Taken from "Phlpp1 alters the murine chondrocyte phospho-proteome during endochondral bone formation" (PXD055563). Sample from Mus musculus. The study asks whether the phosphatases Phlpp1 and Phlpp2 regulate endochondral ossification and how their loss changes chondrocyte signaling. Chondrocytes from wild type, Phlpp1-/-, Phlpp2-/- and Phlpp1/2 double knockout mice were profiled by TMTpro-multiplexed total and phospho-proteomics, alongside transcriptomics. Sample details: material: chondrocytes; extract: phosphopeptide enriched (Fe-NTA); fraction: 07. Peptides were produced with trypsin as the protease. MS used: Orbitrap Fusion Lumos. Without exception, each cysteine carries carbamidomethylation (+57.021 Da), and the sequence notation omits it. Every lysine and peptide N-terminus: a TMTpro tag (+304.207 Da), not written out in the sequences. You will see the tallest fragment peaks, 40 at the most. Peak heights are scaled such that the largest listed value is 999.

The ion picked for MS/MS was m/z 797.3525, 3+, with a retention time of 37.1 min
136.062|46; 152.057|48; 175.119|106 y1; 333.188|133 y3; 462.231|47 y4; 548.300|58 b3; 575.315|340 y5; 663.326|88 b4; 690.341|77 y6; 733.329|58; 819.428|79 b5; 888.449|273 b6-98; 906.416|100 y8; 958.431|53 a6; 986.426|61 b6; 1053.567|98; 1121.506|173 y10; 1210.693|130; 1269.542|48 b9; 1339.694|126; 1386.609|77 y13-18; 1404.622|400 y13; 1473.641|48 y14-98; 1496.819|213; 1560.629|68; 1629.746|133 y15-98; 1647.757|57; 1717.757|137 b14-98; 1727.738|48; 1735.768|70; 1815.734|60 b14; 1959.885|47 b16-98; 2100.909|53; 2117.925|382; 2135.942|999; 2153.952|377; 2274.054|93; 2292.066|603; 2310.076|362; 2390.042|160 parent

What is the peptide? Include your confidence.
* GGEDRS[Phospho]PGESQSEDIEASR: very strong

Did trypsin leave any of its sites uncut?
No cut occurred after R5, so the count is 1.

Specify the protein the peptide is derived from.
Ubiquitin-protein ligase E3A (Ube3a, Q5DTH1), residues 39 to 57.